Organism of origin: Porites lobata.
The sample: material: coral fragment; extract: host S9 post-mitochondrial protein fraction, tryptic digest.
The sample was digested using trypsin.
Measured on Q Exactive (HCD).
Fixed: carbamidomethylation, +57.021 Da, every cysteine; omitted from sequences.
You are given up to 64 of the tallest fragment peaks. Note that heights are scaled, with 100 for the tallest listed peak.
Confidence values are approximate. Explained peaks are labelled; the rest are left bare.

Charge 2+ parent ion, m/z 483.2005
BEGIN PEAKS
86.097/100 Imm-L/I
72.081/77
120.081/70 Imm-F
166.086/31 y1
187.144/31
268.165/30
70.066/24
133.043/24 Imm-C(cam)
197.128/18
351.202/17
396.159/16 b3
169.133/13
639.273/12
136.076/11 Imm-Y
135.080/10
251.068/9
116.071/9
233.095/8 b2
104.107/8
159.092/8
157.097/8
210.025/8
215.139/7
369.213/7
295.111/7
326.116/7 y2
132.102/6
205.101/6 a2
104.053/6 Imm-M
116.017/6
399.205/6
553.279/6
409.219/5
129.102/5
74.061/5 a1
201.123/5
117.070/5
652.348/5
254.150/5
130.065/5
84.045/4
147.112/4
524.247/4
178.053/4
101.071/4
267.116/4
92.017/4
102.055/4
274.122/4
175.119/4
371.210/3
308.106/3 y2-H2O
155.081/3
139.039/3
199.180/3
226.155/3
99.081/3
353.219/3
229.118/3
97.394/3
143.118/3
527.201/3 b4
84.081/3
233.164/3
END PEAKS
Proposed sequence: TMYMLCF
Estimated confidence: possible, 50%
Neutral mass: 964.386 Da